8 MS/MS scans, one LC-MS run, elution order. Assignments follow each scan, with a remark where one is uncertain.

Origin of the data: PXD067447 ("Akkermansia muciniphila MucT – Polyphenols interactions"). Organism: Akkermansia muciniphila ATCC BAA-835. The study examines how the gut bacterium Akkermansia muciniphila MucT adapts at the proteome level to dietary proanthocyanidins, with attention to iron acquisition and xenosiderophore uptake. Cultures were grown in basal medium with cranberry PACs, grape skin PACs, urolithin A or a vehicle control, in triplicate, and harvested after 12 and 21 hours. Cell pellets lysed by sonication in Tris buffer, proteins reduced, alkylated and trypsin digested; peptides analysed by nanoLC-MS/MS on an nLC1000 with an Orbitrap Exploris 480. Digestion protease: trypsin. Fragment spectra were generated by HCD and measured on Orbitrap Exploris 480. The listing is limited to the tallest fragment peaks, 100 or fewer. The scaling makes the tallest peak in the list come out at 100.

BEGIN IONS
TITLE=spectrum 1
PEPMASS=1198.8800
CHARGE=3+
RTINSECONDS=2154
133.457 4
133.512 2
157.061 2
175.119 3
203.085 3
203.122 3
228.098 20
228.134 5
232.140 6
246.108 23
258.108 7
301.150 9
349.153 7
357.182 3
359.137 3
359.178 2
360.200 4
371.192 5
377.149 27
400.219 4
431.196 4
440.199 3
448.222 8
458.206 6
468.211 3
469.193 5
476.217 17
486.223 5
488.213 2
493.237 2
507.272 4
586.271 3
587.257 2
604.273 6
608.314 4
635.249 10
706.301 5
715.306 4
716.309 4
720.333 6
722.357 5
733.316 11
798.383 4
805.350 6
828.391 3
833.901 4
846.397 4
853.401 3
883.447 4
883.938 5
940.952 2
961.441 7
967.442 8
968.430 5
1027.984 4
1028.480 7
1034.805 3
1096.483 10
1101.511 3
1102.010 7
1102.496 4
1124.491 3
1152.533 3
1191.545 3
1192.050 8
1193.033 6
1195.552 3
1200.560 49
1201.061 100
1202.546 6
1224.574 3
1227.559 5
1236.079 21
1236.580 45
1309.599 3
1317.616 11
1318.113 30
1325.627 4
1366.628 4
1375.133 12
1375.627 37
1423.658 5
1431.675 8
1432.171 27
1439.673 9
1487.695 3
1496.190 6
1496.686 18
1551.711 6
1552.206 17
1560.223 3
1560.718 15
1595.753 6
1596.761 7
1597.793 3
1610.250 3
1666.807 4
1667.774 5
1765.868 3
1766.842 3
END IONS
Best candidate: SSAMVQELDYAPTFC[Propionamide]DVAGVNTKENMNTFQGR (prob. 90%)
Calculated mass: 3593.6225 Da
Precursor error: -1.2 ppm
Protein: Sulfatase (Amuc_1033, B2UQX4)
Species: Akkermansia muciniphila
Measured neutral mass: 3593.618 Da
Explained peaks:
m/z 175.119: y1+
m/z 232.140: y2+
m/z 360.200: y3+
m/z 507.272: y4+
m/z 608.314: y5+
m/z 722.357: y6+
m/z 853.401: y7+
m/z 967.442: y8+
m/z 1096.483: y9+
m/z 1224.574: y10+
m/z 1325.627: y11+
m/z 1439.673: y12+
m/z 720.333: y12++
m/z 1595.753: y14+
m/z 798.383: y14++
m/z 1666.807: y15+
m/z 833.901: y15++
m/z 1765.868: y16+
m/z 883.447: y16++
m/z 940.952: y17++
m/z 1027.984: y18++
m/z 1101.511: y19++
m/z 1200.560: y21++
m/z 1236.079: y22++
m/z 1317.616: y23++
m/z 1375.133: y24++
m/z 1431.675: y25++
m/z 1496.190: y26++
m/z 1560.223: y27++
m/z 246.108: b3+
m/z 377.149: b4+
m/z 476.217: b5+
m/z 604.273: b6+
m/z 733.316: b7+
m/z 846.397: b8+
m/z 961.441: b9+
m/z 1124.491: b10+
m/z 1195.552: b11+
m/z 1191.545: y21-H2O++
m/z 1192.050: y21-NH3++
m/z 1227.559: y22-NH3++
m/z 1366.628: y24-NH3++
m/z 1487.695: y26-NH3++
m/z 1551.711: y27-NH3++
m/z 157.061: b2-H2O+
m/z 228.098: b3-H2O+
m/z 359.137: b4-H2O+
m/z 458.206: b5-H2O+
m/z 586.271: b6-H2O+
m/z 587.257: b6-NH3+
m/z 715.306: b7-H2O+
m/z 828.391: b8-H2O+
m/z 1375.627: b13-H2O+
m/z 349.153: a4+
m/z 448.222: a5+
m/z 203.085: AM internal
m/z 228.134: VQ internal
m/z 258.108: QE internal
m/z 359.178: MVQ internal
m/z 371.192: QEL internal
m/z 486.223: QELD internal
m/z 635.249: PTFC[Propionamide]D internal
m/z 1028.480: y18++ iso1
m/z 1201.061: y21++ iso1
m/z 1236.580: y22++ iso1
m/z 1318.113: y23++ iso1
m/z 1496.686: y26++ iso1
m/z 1552.206: y27-NH3++ iso1
m/z 1596.761: y14+ iso1

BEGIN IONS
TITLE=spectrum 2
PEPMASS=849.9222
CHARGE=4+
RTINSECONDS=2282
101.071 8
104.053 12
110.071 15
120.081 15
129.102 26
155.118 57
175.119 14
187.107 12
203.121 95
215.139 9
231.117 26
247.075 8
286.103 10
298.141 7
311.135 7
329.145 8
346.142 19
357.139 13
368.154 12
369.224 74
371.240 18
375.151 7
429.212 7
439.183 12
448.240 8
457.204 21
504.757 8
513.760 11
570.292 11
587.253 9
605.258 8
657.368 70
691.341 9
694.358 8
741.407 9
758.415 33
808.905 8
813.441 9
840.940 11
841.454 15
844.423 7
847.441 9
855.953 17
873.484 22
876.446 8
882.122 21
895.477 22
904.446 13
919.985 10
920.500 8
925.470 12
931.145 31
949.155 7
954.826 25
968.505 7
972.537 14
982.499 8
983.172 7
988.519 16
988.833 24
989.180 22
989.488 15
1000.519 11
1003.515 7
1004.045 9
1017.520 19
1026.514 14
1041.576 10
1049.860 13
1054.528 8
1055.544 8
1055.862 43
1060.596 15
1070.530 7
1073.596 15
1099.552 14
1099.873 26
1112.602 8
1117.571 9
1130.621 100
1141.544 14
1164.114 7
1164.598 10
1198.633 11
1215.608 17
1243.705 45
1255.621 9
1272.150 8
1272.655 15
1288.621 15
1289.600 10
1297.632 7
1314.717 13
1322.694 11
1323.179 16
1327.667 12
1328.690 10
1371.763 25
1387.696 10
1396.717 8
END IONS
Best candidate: VMDSTAFTLCMDNKKPIIVFDMHTPGNITR at M+1 (prob. 98%)
Calculated mass: 3394.6546 Da
Protein: Uridylate kinase (pyrH, B2UKM0)
Species: Akkermansia muciniphila
Measured neutral mass: 3395.660 Da (M+1 peak)
Explained peaks:
m/z 175.119: y1+
m/z 657.368: y6+
m/z 758.415: y7+
m/z 895.477: y8+
m/z 448.240: y8++
m/z 1026.514: y9+
m/z 513.760: y9++
m/z 1141.544: y10+
m/z 1288.621: y11+
m/z 1387.696: y12+
m/z 855.953: y15++
m/z 919.985: y16++
m/z 1164.114: y20++
m/z 1215.608: y21++
m/z 1272.150: y22++
m/z 1322.694: y23++
m/z 882.122: y23+++
m/z 931.145: y24+++
m/z 954.826: y25+++
m/z 988.519: y26+++
m/z 1017.520: y27+++
m/z 1055.862: y28+++
m/z 1099.552: y29+++
m/z 231.117: b2+
m/z 346.142: b3+
m/z 605.258: b6+
m/z 1054.528: b19++
m/z 371.240: y3-H2O+
m/z 504.757: y9-H2O++
m/z 847.441: y15-NH3++
m/z 587.253: b6-H2O+
m/z 203.121: a2+
m/z 215.139: TL internal
m/z 247.075: MD internal
m/z 375.151: DSTA internal
m/z 104.053: imm. M
m/z 110.071: imm. H
m/z 120.081: imm. F
m/z 1272.655: y22++ iso1

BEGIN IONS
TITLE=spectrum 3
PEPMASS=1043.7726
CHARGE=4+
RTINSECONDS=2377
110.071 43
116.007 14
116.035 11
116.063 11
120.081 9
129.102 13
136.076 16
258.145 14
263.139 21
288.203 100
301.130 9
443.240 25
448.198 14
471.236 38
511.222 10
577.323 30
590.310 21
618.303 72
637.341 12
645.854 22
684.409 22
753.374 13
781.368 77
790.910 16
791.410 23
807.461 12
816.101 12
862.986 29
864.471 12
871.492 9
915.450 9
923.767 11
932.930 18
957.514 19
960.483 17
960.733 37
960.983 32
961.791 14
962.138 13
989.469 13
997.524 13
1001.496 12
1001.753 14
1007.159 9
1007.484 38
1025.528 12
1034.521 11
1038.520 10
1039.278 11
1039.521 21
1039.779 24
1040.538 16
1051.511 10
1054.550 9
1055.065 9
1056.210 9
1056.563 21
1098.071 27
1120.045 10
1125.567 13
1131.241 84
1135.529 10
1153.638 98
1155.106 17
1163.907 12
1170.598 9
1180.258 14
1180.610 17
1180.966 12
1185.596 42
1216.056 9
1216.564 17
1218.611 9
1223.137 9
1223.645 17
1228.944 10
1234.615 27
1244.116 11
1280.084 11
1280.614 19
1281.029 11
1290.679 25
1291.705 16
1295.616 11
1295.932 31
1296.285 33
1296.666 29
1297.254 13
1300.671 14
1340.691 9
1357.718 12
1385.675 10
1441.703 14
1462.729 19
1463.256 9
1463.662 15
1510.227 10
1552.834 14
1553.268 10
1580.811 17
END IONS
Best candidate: GIYHFYPEGALNMSFHISNHDQPLIHPVC[Propionamide]VPLADLR (prob. 75%); alternatively another sequence or form (prob. 25%)
Measured neutral mass: 4171.061 Da
Explained peaks:
m/z 288.203: y2+
m/z 684.409: y6+
m/z 957.514: y8+
m/z 1153.638: y10+
m/z 577.323: y10++
m/z 1290.679: y11+
m/z 645.854: y11++
m/z 807.461: y14++
m/z 871.492: y15++
m/z 997.524: y17++
m/z 1054.550: y18++
m/z 1098.071: y19++
m/z 1223.137: y21++
m/z 1296.666: y22++
m/z 1462.729: y25++
m/z 1131.241: y30+++
m/z 1185.596: y31+++
m/z 1234.615: y32+++
m/z 960.483: y33++++
m/z 471.236: b4+
m/z 618.303: b5+
m/z 781.368: b6+
m/z 1135.529: b10+
m/z 932.930: b16++
m/z 989.469: b17++
m/z 1216.056: b21++
m/z 1280.084: b22++
m/z 923.767: b24+++
m/z 1441.703: b25++
m/z 1510.227: b26++
m/z 1007.159: b26+++
m/z 1295.616: b34+++
m/z 637.341: y11-NH3++
m/z 862.986: y15-NH3++
m/z 443.240: a4+
m/z 590.310: a5+
m/z 753.374: a6+
m/z 1039.278: parent-H2O++++
m/z 1039.521: parent-NH3++++
m/z 301.130: YH internal
m/z 448.198: YHF internal
m/z 110.071: imm. H
m/z 120.081: imm. F
m/z 136.076: imm. Y
m/z 960.733: y33++++ iso1
m/z 960.983: y33++++ iso2
m/z 1039.779: parent-NH3++++ iso1
m/z 1216.564: b21++ iso1
m/z 1223.645: y21++ iso1

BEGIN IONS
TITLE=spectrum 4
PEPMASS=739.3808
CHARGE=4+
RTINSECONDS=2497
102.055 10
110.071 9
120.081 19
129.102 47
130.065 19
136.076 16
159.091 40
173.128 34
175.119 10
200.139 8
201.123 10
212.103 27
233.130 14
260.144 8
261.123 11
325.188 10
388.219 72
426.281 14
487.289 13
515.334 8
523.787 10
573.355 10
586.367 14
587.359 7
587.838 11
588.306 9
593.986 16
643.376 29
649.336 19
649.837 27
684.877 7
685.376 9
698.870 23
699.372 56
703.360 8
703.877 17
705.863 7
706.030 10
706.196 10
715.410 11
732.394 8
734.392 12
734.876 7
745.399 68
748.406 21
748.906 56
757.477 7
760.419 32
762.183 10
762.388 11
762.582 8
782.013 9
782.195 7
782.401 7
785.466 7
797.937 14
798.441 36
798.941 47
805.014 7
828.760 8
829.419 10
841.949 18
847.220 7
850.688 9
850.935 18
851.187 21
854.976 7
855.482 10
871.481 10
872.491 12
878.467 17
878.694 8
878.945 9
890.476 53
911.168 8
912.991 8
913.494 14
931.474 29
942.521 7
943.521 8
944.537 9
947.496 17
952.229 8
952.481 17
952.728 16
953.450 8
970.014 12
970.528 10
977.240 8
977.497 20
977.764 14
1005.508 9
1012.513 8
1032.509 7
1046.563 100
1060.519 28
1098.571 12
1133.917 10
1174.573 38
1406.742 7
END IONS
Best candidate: RLGVFGDWENPYLTMKPAYEANILR at M+1 (prob. 98%)
Calculated mass: 2952.4956 Da
Protein: Isoleucine--tRNA ligase (ileS, B2UM84)
Species: Akkermansia muciniphila
Measured neutral mass: 2953.494 Da (M+1 peak)
Explained peaks:
m/z 175.119: y1+
m/z 515.334: y4+
m/z 586.367: y5+
m/z 715.410: y6+
m/z 878.467: y7+
m/z 1046.563: y9+
m/z 523.787: y9++
m/z 587.838: y10++
m/z 1406.742: y12+
m/z 703.877: y12++
m/z 760.419: y13++
m/z 841.949: y14++
m/z 890.476: y15++
m/z 593.986: y15+++
m/z 947.496: y16++
m/z 426.281: b4+
m/z 573.355: b5+
m/z 745.399: b7+
m/z 931.474: b8+
m/z 1060.519: b9+
m/z 1174.573: b10+
m/z 734.876: parent-NH3++++
m/z 734.392: PYLTMK internal
m/z 102.055: imm. E
m/z 120.081: imm. F
m/z 136.076: imm. Y
m/z 159.091: imm. W

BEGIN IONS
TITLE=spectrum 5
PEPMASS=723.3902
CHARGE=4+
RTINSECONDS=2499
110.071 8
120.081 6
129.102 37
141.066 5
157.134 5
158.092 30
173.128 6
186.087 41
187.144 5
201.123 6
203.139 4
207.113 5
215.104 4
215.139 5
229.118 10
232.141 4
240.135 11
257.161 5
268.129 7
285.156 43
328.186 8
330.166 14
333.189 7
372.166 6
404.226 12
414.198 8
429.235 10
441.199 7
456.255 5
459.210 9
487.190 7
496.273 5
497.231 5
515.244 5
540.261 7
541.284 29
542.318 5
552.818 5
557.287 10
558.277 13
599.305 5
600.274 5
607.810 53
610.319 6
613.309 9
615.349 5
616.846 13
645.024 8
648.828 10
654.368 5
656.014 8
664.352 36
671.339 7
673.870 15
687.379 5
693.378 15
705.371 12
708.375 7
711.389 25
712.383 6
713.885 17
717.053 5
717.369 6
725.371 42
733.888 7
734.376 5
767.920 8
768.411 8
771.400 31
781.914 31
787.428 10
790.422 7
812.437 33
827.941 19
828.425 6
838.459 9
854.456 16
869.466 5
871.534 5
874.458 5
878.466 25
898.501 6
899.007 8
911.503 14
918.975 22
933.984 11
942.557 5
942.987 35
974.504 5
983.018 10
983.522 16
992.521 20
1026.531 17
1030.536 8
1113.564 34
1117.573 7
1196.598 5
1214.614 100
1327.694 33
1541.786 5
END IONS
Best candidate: VRGGVLHQGSIQNCLLPSGWDELLAAR at M+1 (prob. 90%)
Calculated mass: 2888.5079 Da
Protein: Lipoate-protein ligase A-like protein (Amuc_1526, B2ULG0)
Species: Akkermansia muciniphila
Measured neutral mass: 2889.532 Da (M+1 peak)
Explained peaks:
m/z 787.428: y7+
m/z 1030.536: y9+
m/z 1117.573: y10+
m/z 1214.614: y11+
m/z 607.810: y11++
m/z 1327.694: y12+
m/z 664.352: y12++
m/z 496.273: b10++
m/z 552.818: b11++
m/z 616.846: b12++
m/z 673.870: b13++
m/z 725.371: b14++
m/z 781.914: b15++
m/z 838.459: b16++
m/z 158.092: y1-NH3+
m/z 328.186: y6-NH3++
m/z 1196.598: y11-H2O+
m/z 599.305: y11-NH3++
m/z 712.383: y13-NH3++
m/z 120.081: b2-NH3++
m/z 974.504: b10-NH3+
m/z 878.466: b17-NH3++
m/z 110.071: imm. H

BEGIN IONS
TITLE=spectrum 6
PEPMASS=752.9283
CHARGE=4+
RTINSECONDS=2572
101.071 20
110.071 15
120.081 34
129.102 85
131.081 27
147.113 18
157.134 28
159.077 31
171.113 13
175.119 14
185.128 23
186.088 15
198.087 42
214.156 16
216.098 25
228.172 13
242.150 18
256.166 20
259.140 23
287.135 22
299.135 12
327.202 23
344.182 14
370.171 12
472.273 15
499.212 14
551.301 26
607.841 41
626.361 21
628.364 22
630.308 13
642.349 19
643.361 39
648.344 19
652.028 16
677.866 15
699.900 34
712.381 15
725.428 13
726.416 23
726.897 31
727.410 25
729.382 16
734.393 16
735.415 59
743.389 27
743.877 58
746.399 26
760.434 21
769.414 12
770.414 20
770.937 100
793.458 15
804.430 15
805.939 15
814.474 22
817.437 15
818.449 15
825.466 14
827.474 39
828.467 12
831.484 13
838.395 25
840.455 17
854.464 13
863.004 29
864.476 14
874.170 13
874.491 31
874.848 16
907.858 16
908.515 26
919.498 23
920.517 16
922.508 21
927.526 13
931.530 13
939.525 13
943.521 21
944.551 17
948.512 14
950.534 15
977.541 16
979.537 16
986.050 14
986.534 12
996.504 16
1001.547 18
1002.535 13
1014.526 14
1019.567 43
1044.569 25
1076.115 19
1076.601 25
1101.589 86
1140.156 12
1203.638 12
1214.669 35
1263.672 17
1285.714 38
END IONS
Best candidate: ASGATEIVKIGGAQAIAALALGTESVRPVEK at M+1 (prob. 99%)
Calculated mass: 3006.6713 Da
Protein: Histidinol dehydrogenase (Amuc_1714, B2UMH6)
Species: Akkermansia muciniphila
Measured neutral mass: 3007.684 Da (M+1 peak)
Explained peaks:
m/z 147.113: y1+
m/z 472.273: y4+
m/z 814.474: y7+
m/z 943.521: y8+
m/z 1044.569: y9+
m/z 1101.589: y10+
m/z 551.301: y10++
m/z 1214.669: y11+
m/z 607.841: y11++
m/z 1285.714: y12+
m/z 643.361: y12++
m/z 699.900: y13++
m/z 735.415: y14++
m/z 770.937: y15++
m/z 827.474: y16++
m/z 863.004: y17++
m/z 1019.567: y21++
m/z 1076.115: y22++
m/z 1140.156: y23++
m/z 760.434: y23+++
m/z 793.458: y24+++
m/z 874.170: y26+++
m/z 907.858: y27+++
m/z 931.530: y28+++
m/z 950.534: y29+++
m/z 979.537: y30+++
m/z 159.077: b2+
m/z 216.098: b3+
m/z 287.135: b4+
m/z 630.308: b7+
m/z 729.382: b8+
m/z 642.349: b14++
m/z 677.866: b15++
m/z 129.102: y1-H2O+
m/z 726.416: y14-H2O++
m/z 726.897: y14-NH3++
m/z 198.087: b3-H2O+
m/z 370.171: b5-H2O+
m/z 499.212: b6-H2O+
m/z 840.455: b9-NH3+
m/z 131.081: a2+
m/z 259.140: a4+
m/z 157.134: AI-CO internal
m/z 171.113: IG internal
m/z 185.128: AI internal
m/z 186.088: GGA internal
m/z 228.172: VK internal
m/z 242.150: ALG internal
m/z 256.166: AIA internal
m/z 327.202: AIAA internal
m/z 344.182: TEI internal
m/z 101.071: imm. Q

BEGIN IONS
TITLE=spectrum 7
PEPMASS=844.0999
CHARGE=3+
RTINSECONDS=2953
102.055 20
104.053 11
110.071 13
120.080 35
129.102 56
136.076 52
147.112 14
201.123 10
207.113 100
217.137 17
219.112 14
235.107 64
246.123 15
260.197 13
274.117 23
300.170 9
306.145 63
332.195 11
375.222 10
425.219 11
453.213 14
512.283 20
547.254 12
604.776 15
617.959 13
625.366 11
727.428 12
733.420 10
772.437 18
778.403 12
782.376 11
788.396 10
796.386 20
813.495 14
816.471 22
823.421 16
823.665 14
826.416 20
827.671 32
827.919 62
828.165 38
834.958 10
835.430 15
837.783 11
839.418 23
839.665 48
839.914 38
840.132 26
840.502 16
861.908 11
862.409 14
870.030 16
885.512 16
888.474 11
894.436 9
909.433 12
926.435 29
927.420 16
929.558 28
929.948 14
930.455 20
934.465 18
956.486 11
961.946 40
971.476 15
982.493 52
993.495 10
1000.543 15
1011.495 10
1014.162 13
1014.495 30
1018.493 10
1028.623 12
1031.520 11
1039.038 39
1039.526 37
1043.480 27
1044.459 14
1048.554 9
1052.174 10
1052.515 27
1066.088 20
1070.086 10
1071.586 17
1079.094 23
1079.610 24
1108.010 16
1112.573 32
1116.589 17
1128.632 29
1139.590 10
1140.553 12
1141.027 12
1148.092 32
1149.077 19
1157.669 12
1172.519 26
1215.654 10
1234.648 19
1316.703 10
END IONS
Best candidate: SFAFLSQEEQKYADIFLHDIK at M+1 (prob. 99%)
Calculated mass: 2528.2587 Da
Protein: Type I restriction enzyme endonuclease subunit (Amuc_1913, B2UNL0)
Species: Akkermansia muciniphila
Measured neutral mass: 2529.278 Da (M+1 peak)
Explained peaks:
m/z 147.112: y1+
m/z 260.197: y2+
m/z 375.222: y3+
m/z 512.283: y4+
m/z 625.366: y5+
m/z 772.437: y6+
m/z 885.512: y7+
m/z 1000.543: y8+
m/z 1071.586: y9+
m/z 1234.648: y10+
m/z 982.493: y16++
m/z 1039.038: y17++
m/z 1112.573: y18++
m/z 1148.092: y19++
m/z 235.107: b2+
m/z 306.145: b3+
m/z 453.213: b4+
m/z 129.102: y1-H2O+
m/z 930.455: y15-NH3++
m/z 1139.590: y19-NH3++
m/z 207.113: a2+
m/z 425.219: a4+
m/z 332.195: AFL internal
m/z 102.055: imm. E
m/z 110.071: imm. H
m/z 120.080: imm. F
m/z 136.076: imm. Y

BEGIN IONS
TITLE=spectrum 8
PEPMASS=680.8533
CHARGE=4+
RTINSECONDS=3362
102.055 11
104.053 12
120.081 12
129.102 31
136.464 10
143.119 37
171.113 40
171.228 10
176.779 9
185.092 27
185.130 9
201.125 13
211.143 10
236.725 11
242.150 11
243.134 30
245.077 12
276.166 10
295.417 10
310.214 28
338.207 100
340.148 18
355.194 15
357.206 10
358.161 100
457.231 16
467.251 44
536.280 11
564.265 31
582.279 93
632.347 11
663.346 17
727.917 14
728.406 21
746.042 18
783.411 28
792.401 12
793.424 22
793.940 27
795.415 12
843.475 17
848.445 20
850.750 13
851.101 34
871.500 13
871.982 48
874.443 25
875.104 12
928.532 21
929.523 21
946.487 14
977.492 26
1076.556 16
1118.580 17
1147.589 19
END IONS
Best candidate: VAAMLTELC[Propionamide]KDVEVAVEDISKETR (prob. 35%); alternatively another sequence or form (prob. 65%)
Measured neutral mass: 2719.384 Da
Explained peaks:
m/z 276.166: y2+
m/z 848.445: y7+
m/z 977.492: y8+
m/z 1076.556: y9+
m/z 1147.589: y10+
m/z 795.415: y14++
m/z 946.487: y16++
m/z 783.411: y20+++
m/z 874.443: y23+++
m/z 171.113: b2+
m/z 242.150: b3+
m/z 143.119: a2+
m/z 340.148: EDI-H2O internal
m/z 358.161: EDI internal
m/z 457.231: VEDI internal
m/z 102.055: imm. E
m/z 104.053: imm. M